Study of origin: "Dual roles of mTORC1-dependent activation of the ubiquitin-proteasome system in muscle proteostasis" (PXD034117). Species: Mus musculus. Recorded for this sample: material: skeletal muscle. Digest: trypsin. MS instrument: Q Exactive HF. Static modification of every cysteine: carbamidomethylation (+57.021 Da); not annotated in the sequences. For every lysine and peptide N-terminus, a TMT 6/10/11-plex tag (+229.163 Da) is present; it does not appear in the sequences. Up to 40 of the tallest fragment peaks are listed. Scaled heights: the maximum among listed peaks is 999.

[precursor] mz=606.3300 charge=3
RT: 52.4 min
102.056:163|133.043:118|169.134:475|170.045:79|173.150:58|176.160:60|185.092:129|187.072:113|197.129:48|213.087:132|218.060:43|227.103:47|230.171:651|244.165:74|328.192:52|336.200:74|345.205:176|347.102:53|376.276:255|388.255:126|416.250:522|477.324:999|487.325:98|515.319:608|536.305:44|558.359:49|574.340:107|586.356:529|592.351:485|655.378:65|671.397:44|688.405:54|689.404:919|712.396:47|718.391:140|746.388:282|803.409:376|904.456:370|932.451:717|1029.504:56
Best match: WVACGEPVPDTK - 99%
PTMs: only the fixed ones; Elemental formula: C76[13C]8H131N17[15N]2O23S; Precursor error: +4.8 ppm; Intensity explained: 94%; Protein match: Titin (Ttn, A2ASS6); Position in protein: 15423-15434; Organism: Mus musculus; Neutral mass: 1815.968 Da
Annotation:
imm. E: 102.056
imm. C(cam): 133.043
PV-CO internal: 169.134
PD-CO internal: 185.092
GE internal: 187.072
PV internal: 197.129
PD internal: 213.087
CG internal: 218.060
EP internal: 227.103
intact tag: 230.171
y4-H2O²⁺: 336.200
y4²⁺: 345.205
CGE internal: 347.102
y1: 376.276
a1: 388.255
b1: 416.250
y2: 477.324
a2: 487.325
b2: 515.319
a3: 558.359
y3-H2O: 574.340
b3: 586.356
y3: 592.351
y4-H2O: 671.397
y4: 689.404
a4: 718.391
b4: 746.388
b5: 803.409
a6: 904.456
b6: 932.451
b7: 1029.504